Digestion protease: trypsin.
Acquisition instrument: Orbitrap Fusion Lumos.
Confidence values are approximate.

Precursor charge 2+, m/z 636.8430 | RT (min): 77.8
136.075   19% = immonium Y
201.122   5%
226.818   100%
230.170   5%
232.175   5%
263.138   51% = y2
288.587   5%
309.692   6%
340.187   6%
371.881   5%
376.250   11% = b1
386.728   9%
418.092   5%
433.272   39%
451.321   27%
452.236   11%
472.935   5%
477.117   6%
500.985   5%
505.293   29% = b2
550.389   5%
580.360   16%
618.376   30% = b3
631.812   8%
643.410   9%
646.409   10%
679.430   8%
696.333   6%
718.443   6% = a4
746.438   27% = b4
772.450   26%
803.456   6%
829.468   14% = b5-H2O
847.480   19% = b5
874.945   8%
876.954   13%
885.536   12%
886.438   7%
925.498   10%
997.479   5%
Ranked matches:
1. [TMTpro]-AELQTYPF 0.99
Modified residues: a TMTpro tag on the N-terminus | Cleavages seen: 6 of 7 | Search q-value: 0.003 | From protein: Histidine--tRNA ligase (hisS, P60913) | Location: 407-414 | Organism: Bdellovibrio bacteriovorus | Specificity: one end was not made by the enzyme | Order not shown by the fragments: P7-F8